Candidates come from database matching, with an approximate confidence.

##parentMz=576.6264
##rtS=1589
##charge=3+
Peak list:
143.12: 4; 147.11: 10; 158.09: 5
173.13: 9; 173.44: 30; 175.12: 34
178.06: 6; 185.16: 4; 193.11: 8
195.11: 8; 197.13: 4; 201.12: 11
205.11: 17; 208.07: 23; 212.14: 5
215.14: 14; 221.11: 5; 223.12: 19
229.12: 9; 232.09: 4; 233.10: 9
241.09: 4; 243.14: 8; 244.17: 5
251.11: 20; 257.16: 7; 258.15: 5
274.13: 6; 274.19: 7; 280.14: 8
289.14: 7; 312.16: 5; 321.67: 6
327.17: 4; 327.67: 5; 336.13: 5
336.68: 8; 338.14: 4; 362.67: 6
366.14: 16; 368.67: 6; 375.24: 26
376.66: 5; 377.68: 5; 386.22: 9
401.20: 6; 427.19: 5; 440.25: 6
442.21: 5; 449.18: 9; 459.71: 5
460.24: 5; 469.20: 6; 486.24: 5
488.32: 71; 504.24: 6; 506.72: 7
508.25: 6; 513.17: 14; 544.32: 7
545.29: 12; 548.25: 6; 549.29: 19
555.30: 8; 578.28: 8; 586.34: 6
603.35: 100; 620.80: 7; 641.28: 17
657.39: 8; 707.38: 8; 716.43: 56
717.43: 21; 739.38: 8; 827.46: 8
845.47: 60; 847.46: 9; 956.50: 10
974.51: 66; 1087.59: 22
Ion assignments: 158.09 [y1-NH3+], 173.13 [int(TV-CO)], 175.12 [y1+], 197.13 [int(LT-H2O)], 201.12 [int(TV)], 215.14 [int(LT)], 223.12 [a2+], 229.12 [int(LD)], 233.10 [b2-H2O+], 243.14 [int(IE)], 251.11 [b2+], 257.16 [y2-NH3+], 274.19 [y2+], 338.14 [a3+], 366.14 [b3+], 368.67 [b6-H2O++], 375.24 [y3+], 377.68 [b6++], 442.21 [b7++], 488.32 [y4+], 506.72 [b8++], 513.17 [b4+], 603.35 [y5+], 641.28 [b5+], 716.43 [y6+], 739.38 [y12++], 827.46 [y7-H2O+], 845.47 [y7+], 956.50 [y8-H2O+], 974.51 [y8+], 1087.59 [y9+]
Ranking:
#1 [+26.0157]-SHDM[+15.9949]KIEELDLTVR, 0.90
Theoretical neutral mass: 1726.8560 Da | Explained intensity: 63% | From protein: DNA-directed RNA polymerase subunit alpha (rpoA, Q8RE44) | Position in protein: 257-270 | Organism: Fusobacterium nucleatum | Residues whose order the peaks leave open: S1-H2

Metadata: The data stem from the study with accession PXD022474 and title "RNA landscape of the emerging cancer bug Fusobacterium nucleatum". Organism(s): Fusobacterium nucleatum subsp. nucleatum ATCC 23726. Digested with trypsin. Which instrument and fragmentation? Orbitrap Fusion and HCD.